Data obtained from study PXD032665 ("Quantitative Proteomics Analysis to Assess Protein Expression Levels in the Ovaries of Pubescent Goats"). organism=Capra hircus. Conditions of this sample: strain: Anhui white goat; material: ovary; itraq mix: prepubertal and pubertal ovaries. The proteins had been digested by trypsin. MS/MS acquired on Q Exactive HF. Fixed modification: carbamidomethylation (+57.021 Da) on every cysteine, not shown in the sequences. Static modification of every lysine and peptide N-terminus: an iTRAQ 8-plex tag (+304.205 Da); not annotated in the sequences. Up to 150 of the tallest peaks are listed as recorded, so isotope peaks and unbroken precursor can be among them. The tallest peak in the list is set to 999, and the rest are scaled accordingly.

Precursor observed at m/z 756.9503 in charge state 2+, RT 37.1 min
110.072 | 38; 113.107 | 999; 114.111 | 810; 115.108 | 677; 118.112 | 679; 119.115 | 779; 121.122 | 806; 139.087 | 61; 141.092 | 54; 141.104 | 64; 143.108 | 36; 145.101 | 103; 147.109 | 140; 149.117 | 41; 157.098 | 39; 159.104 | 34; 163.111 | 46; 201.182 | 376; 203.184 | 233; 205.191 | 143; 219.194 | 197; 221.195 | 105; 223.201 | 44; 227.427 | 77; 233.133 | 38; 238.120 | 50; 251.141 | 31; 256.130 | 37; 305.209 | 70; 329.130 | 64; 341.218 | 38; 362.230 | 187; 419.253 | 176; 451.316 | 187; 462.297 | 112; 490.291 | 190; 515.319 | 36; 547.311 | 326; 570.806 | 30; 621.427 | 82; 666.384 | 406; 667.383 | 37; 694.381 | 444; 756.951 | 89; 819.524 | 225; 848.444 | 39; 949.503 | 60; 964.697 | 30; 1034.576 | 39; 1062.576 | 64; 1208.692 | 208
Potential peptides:
* GGAGFPTGLK (almost certain)
Modified residues: only the fixed ones; Formula: C55[13C]14H113N17[15N]2O18; Share of listed intensity explained: 76%; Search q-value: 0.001; Precursor neutral mass: 1511.886 Da; Order not shown by the fragments: P6-T7
Annotated peaks:
reporter 113.107
reporter 114.111
reporter 121.122
reporter 119.115
reporter 118.112
reporter 115.108
b5 694.381
a5 666.384
b4 547.311
y5 819.524
b3 490.291
y1 451.316
b1 362.230
b2 419.253
a3 462.297
precursor++ 756.951
y3 621.427
cleaved tag 305.209
b9 1062.576
b8 949.503
PTG-H2O internal 238.120
a5 M+1 667.383
PTG internal 256.130